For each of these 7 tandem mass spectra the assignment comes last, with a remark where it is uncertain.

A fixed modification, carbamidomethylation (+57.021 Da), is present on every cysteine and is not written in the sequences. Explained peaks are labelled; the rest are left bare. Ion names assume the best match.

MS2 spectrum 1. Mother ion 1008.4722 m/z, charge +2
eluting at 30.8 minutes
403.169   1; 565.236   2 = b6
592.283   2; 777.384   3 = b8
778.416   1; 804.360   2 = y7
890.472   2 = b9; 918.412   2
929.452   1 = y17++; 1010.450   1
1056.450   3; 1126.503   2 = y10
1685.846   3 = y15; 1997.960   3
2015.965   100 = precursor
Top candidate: ASGDYAIVIAHNPDNDTSR
How sure: 0.90
Calculated mass: 2014.9344 Da
Bonds covered: 6 of 18
Species: Arabidopsis thaliana
Residues whose order the peaks leave open: A1-S2, G3-D4, Y5-A6, I7-V8, A10-N12, P13-R19

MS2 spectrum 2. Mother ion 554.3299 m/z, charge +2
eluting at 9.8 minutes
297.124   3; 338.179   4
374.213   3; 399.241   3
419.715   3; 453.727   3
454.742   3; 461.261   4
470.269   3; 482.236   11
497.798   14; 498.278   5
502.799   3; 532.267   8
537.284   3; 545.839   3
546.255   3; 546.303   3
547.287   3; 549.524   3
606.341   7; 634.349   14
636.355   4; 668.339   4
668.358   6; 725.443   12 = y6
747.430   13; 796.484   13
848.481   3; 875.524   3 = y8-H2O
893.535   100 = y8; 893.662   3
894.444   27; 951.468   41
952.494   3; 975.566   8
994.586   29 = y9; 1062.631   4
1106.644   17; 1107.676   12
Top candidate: ITPAKAEHIK
How sure: 0.85
Calculated mass: 1106.6448 Da
Bonds covered: 3 of 9
Residues whose order the peaks leave open: P3-A4, K5-K10

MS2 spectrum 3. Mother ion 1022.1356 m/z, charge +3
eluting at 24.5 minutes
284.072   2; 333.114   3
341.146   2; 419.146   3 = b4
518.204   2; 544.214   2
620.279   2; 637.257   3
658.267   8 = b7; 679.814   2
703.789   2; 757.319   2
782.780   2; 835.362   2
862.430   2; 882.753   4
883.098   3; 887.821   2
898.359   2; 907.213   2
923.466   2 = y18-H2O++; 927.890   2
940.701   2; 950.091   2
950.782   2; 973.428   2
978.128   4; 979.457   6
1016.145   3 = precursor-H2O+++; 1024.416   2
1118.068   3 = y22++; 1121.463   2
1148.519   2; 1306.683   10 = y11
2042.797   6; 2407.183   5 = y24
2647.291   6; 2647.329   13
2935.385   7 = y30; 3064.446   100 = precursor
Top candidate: [Acetyl]-SSDSPAAGDGGEQAAAGTSVPSPSYDKQKEK
How sure: 0.60

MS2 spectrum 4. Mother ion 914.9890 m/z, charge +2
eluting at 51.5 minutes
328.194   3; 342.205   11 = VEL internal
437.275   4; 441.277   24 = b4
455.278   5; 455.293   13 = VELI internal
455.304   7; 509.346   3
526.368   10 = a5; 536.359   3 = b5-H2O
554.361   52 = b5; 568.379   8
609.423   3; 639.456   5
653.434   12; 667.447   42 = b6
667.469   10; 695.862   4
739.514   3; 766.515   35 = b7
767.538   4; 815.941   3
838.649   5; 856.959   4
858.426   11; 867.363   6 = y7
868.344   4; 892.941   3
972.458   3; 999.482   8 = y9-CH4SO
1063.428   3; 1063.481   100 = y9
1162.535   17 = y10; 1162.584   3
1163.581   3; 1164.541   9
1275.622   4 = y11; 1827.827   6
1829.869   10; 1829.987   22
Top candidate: IVVELIVPVACEQGM[Oxidation]R
How sure: 0.90
Calculated mass: 1827.9587 Da
Bonds covered: 5 of 15
Residues whose order the peaks leave open: I1-E4, P8-V9, A10-R16

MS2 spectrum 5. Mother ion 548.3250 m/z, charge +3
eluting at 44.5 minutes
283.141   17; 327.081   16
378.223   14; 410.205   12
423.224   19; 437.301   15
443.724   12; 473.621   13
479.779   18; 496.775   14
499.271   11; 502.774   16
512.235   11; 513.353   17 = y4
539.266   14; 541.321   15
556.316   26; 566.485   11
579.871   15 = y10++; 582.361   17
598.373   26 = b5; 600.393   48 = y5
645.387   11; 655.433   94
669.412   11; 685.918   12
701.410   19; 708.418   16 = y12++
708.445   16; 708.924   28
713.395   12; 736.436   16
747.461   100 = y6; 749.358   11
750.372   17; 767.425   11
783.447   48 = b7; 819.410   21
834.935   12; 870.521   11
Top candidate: NLKELNAIFSKPLR
How sure: 0.90
Calculated mass: 1641.9566 Da
Bonds covered: 7 of 13
Residues whose order the peaks leave open: N1-L2, K3-E4, N6-A7, K11-R14

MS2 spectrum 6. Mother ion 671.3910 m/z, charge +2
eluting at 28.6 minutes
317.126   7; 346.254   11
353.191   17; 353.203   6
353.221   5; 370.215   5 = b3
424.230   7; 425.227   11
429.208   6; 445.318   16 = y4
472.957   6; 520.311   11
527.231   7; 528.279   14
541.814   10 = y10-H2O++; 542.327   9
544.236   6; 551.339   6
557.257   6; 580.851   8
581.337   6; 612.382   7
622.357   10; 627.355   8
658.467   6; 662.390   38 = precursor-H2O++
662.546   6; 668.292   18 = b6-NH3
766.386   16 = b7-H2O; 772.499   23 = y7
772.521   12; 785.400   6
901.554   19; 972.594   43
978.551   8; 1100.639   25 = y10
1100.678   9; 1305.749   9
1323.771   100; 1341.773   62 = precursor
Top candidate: QLQAEDVIVKAK
How sure: 0.90
Calculated mass: 1340.7664 Da
Bonds covered: 4 of 11
Residues whose order the peaks leave open: Q1-L2, A4-E5, D6-I8, V9-K12

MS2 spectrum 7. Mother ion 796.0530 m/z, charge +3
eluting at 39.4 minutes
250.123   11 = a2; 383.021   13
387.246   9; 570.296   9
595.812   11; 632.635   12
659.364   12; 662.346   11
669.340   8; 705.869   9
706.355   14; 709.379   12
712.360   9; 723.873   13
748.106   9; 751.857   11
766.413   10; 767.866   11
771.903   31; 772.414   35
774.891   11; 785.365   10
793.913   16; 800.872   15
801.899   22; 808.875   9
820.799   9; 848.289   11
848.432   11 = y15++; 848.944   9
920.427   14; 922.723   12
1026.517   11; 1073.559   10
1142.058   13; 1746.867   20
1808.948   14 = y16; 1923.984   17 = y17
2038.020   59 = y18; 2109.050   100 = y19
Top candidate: NYANDLSEYNTAVNSVTAQRR
How sure: 0.90
Calculated mass: 2385.1309 Da
Bonds covered: 5 of 20
Residues whose order the peaks leave open: N1-Y2, S7-R21

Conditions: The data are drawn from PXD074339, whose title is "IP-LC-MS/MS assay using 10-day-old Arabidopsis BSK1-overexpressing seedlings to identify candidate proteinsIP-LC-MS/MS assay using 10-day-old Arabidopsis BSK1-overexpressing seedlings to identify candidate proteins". The specimen is from Arabidopsis thaliana. The protease here was trypsin. Instrument: timsTOF Pro, CID.